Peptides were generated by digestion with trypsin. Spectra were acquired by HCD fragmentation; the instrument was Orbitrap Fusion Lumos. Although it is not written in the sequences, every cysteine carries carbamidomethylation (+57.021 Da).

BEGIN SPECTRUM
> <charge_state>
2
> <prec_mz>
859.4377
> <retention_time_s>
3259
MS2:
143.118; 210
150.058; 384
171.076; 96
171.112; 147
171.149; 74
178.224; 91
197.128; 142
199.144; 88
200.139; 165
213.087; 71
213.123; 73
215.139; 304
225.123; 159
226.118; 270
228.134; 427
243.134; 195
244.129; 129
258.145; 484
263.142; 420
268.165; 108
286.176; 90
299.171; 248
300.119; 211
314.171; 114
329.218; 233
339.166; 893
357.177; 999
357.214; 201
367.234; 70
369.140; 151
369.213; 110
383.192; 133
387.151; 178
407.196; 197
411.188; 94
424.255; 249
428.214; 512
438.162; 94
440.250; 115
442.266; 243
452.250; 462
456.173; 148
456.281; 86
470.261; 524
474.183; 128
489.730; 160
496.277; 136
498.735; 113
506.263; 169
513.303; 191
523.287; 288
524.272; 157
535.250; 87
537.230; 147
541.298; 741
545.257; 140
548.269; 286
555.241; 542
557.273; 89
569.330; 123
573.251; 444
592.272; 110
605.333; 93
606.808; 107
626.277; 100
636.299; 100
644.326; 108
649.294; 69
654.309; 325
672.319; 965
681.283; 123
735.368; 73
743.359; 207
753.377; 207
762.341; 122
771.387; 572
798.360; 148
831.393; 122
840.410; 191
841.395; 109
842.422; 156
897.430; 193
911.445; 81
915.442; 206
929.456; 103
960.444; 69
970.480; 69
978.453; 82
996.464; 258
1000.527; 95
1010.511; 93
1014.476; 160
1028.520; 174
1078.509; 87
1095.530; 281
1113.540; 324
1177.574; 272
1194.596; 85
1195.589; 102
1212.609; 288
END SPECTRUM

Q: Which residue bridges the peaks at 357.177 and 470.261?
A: The peaks are 113.084 apart, matching leucine or isoleucine (L/I) with residue mass 113.084.

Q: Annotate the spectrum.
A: 357.177 -> b(3), 339.166 -> b(3)-18, 541.298 -> b(5), 470.261 -> b(4), 258.145 -> int. SGL, 452.250 -> b(4)-18, 573.251 -> int. PDSSSV, 263.142 -> y(2), 150.058 -> y(1), 1113.540 -> b(11), 215.139 -> a(2), 1212.609 -> b(12), 523.287 -> b(5)-18, 1095.530 -> b(11)-18, 1177.574 -> y(12), 226.118 -> int. VSG-18, 996.464 -> b(10)-18, 299.171 -> int. NLA, 442.266 -> a(4), 300.119 -> int. PDS, 753.377 -> b(7), 357.214 -> int. VSGL, 407.196 -> y(4), 243.134 -> b(2), 513.303 -> a(5), 840.410 -> b(8), 387.151 -> int. PDSS, 506.263 -> y(5), 1014.476 -> b(10), 225.123 -> b(2)-18, 524.272 -> b(5)-17, 244.129 -> int. VSG, 474.183 -> int. PDSSS, 268.165 -> int. SVV-18, 1195.589 -> b(12)-17, 605.333 -> y(6), 286.176 -> int. SVV, 1194.596 -> b(12)-18, 735.368 -> b(7)-18

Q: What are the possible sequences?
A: EINLAPDSSSVVVSGLM
Match probability: 0.99
Other contenders: nothing close

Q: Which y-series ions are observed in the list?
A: y1, y2, y4, y5, y6 and y12.